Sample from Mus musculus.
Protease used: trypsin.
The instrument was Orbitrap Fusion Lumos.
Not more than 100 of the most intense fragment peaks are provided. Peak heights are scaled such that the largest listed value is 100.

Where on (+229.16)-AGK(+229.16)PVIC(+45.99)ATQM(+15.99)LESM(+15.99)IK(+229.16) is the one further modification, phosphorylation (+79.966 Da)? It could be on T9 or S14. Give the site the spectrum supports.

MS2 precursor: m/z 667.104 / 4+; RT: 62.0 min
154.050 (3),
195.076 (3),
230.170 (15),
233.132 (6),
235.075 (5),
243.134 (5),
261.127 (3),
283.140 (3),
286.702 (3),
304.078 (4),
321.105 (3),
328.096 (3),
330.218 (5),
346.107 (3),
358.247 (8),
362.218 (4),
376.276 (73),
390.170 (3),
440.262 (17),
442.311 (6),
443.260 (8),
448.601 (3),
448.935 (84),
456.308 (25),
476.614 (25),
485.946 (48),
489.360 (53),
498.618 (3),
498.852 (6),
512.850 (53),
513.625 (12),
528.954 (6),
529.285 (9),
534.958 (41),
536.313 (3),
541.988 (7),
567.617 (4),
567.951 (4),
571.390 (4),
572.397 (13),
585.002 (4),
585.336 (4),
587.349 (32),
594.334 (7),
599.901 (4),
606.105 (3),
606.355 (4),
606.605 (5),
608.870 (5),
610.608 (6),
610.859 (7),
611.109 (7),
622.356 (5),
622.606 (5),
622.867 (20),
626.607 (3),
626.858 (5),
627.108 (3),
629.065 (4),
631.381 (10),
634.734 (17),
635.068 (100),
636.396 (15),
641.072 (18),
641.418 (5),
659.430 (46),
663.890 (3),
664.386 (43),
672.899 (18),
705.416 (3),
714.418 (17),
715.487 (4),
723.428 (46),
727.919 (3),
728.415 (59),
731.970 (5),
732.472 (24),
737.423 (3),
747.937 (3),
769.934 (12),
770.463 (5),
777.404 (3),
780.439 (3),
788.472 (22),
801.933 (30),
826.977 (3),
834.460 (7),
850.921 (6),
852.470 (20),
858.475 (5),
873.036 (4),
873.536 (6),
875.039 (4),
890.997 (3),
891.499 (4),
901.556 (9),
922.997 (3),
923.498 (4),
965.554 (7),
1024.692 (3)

Take y4 at 723.428, y5 at 852.470 and y6 at 965.554: this evidence fits T9 and not S14. The position is T9, as in (+229.16)-AGK(+229.16)PVIC(+45.99)AT(+79.97)QM(+15.99)LESM(+15.99)IK(+229.16).

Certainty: 99%
Matched peaks: 376.276 y1, 728.415 b10-H3PO4++, 489.360 y2, 512.850 b6++, 659.430 y4-CH4SO, 723.428 y4, 664.386 b9-H3PO4++, 587.349 b7++, 801.933 b11-H3PO4++, 456.308 b5++, 788.472 y5-CH4SO, 622.867 b8++, 852.470 y5, 636.396 y3, 230.170 intact tag, 572.397 y3-CH4SO, 901.556 y6-CH4SO, 358.247 b3++, 965.554 y6, 834.460 y5-H2O, 850.921 b11++, 330.218 y4-CH4SO++, 858.475 b12-H3PO4++, 715.487 b3, 362.218 y4++, 923.498 b13-H3PO4++ isotope, 1024.692 b6, 777.404 b10++, 922.997 b13-H3PO4++, 390.170 internal M(+15.99)LE, 705.416 y4-H2O